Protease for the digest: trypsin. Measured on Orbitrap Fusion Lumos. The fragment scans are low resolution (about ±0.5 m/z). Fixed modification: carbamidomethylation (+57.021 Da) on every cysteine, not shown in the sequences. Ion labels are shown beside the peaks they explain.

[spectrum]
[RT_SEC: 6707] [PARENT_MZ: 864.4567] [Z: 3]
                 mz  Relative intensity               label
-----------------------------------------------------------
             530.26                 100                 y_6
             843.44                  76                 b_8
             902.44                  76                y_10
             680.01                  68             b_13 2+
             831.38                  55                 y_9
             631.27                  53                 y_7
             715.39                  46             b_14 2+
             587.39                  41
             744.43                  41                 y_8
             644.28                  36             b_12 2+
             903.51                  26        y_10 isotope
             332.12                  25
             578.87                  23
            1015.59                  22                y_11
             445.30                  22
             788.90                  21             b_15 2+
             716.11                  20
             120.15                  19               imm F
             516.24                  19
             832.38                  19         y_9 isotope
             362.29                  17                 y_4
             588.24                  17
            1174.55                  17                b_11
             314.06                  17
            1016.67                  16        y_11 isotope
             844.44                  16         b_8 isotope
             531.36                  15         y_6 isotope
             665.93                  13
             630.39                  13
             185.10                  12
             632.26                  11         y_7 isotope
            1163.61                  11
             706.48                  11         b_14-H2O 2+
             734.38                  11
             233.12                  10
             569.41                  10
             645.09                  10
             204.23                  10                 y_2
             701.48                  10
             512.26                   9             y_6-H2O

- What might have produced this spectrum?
  GVTTTHFVPSM(ox)LAAFIASLTPASAGK
Estimated probability: 99%

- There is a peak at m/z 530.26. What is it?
  The peak at m/z 530.26 is y_6: the last 6 residues (PASAGK), charge 1+.

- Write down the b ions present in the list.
  b8, b11, b12, b13, b14 and b15.

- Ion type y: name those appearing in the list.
  y2, y4, y6, y7, y8, y9, y10 and y11.